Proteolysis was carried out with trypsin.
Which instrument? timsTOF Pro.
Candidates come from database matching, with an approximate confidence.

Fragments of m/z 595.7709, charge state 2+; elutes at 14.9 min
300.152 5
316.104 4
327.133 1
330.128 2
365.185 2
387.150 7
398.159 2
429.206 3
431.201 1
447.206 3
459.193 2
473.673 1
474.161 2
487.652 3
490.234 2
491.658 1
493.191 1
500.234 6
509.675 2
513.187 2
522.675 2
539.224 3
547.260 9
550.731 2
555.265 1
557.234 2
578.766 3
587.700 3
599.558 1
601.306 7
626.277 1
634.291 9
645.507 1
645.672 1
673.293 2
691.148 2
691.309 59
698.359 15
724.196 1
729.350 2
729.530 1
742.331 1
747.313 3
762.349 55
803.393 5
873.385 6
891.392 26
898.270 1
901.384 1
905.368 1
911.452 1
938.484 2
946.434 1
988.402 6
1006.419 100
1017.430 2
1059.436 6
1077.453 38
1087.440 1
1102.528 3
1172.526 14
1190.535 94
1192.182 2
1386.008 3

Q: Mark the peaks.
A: 1006.419 y9 | 1190.535 prec | 691.309 y6 | 762.349 y7 | 1077.453 y10 | 891.392 y8 | 547.260 y4 | 634.291 y5 | 387.150 internal-ADEA | 988.402 y9-H2O | 1059.436 y10-H2O | 500.234 b5 | 873.385 y8-H2O | 300.152 b3 | 539.224 y10^2 | 490.234 y3 | 673.293 y6-H2O | 626.277 b7-H2O

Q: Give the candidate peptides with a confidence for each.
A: IADEAGSGWER
Probability: 0.99

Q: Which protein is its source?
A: FAD-binding FR-type domain-containing protein (PDIGIT_LOCUS2295, A0A9W4U6I1), residues 302 to 312.

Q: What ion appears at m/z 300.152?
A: Ion b3 is the peak at m/z 300.152: the first 3 residues (IAD), charge 1+.

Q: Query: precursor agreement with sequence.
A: m/z (calc) = 595.7755; error = -7.7 ppm.